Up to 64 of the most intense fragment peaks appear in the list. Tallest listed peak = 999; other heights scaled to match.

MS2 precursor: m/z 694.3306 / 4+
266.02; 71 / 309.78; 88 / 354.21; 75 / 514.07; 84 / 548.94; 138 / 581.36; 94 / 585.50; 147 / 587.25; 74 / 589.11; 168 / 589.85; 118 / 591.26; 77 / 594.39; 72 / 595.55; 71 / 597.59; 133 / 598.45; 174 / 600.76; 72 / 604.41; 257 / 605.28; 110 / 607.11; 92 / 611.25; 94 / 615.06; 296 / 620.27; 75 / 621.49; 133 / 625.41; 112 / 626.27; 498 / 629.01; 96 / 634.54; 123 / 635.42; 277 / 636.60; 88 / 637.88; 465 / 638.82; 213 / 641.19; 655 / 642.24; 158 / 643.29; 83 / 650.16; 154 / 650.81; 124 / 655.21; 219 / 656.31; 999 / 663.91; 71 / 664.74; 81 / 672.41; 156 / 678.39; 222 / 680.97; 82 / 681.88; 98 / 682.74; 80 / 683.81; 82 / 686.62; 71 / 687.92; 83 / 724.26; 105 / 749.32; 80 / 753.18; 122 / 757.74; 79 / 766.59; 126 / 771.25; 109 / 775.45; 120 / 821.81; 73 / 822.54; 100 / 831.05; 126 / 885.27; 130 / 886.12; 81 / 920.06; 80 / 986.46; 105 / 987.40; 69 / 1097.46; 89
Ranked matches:
- R(+10)K(+8)DTTSDK(+8)DDSLGSQQTNEQC(cam)AQK(+8) (prob. 0.99)
Chemical formula: C82[13C]24H178N26[15N]10O47S
Calculated monoisotopic mass: 2773.2874 Da
Precursor error: +2.1 ppm
Bond coverage: 6 of 23
Source protein: Nuclear autoantigen Sp-100 (SP100, P23497)
Location: 218-241
Organism: Homo sapiens
Precursor neutral mass: 2773.293 Da
Residues whose order the peaks leave open: R1-T5, S6-Q15, E19-Q20, C21-K24
Explained peaks: {"y2-NH3": 266.02, "y4": 514.07, "b5": 620.27, "y6": 771.25, "b15-H2O^2+": 821.81, "b15^2+": 831.05, "y7": 885.27, "y7 isotope": 886.12, "y8": 986.46, "y8 isotope": 987.40, "y9-NH3": 1097.46}

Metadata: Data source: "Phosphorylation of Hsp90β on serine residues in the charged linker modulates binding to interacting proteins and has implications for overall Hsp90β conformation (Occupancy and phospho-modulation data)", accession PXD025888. The biological material was derived from Homo sapiens. Source instrument: Orbitrap Fusion. Fragments were measured at unit resolution, so match them within 0.5 m/z.